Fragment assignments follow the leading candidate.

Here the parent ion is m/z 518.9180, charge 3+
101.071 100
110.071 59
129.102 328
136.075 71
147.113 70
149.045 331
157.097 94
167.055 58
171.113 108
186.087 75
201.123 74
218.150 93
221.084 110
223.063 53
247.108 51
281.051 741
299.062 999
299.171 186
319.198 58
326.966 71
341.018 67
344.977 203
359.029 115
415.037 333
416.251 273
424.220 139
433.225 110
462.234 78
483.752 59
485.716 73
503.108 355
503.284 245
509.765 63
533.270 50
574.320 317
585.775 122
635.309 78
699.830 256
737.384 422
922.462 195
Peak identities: 101.071 imm Q, 110.071 imm H, 129.102 a2, 147.113 y1, 157.097 b2, 485.716 y9(2+), 585.775 y11(2+), 635.309 y12(2+), 699.830 y13(2+)
Potential peptides:
#1 GVEVTVGHEQEEGGK	0.90
Calculated monoisotopic mass: 1553.7322 Da
Precursor mass error: +0.0 ppm
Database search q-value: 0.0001
Protein match: Glutamine amidotransferase-like class 1 domain-containing protein 3, mitochondrial (GATD3, P0DPI2)
Observed mass: 1553.732 Da
Residues whose order the peaks leave open: G1-V2, T5-V6, G7-G14
Further peaks fit a co-eluting peptide: LGQYASPTAK [z=2] - 171.113 b2, 218.150 y2, 299.171 b3, 319.198 y3, 416.251 y4, 462.234 b4, 503.284 y5, 533.270 b5, 574.320 y6, 737.384 y7, 922.462 y9

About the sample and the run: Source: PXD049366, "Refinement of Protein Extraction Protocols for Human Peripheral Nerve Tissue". The sample derives from Homo sapiens. Recorded for this sample: material: sural nerve tissue, fresh frozen; extract: RIPA buffer then 8 M urea, Bullet Blender; dose: 10000 µg tissue. Peptides were generated by digestion with trypsin. Instrument: Orbitrap Eclipse, HCD.